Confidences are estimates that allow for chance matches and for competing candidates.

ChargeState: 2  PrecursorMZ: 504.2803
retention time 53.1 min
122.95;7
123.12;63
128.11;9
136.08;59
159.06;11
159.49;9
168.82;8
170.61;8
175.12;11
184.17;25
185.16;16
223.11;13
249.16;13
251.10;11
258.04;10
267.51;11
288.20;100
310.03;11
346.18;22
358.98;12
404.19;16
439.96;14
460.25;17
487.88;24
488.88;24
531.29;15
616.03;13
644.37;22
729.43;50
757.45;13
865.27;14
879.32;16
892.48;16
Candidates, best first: {"YSILAGDIR": "99%"}
PTMs: none
Elemental formula: C45H74N12O14
Precursor error: +1.3 ppm
Matched intensity: 42%
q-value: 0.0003
Taxon: Candidatus Thiodictyon
Neutral mass: 1006.546 Da
Stretches of unproven order: Y1-S2, G6-D7
Peak annotations: 136.08 -> Y immonium, 175.12 -> y1+, 223.11 -> a2+, 251.10 -> b2+, 288.20 -> y2+, 346.18 -> b3-H2O+, 460.25 -> y4+, 531.29 -> y5+, 644.37 -> y6+, 757.45 -> y7+

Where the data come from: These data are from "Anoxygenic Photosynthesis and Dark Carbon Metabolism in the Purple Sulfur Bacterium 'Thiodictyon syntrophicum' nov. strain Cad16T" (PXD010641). This sample is of Candidatus Thiodictyon syntrophicum str. Cad16 origin. Sample conditions: strain: Cad16T; genome: GCA_002813775.1; material: cells from in situ dialysis bag culture; medium: autotrophic Pfennig's medium II; setting: Lake Cadagno chemocline, in situ. Digestion was done with trypsin. The instrument was Q Exactive, and the fragmentation method was HCD.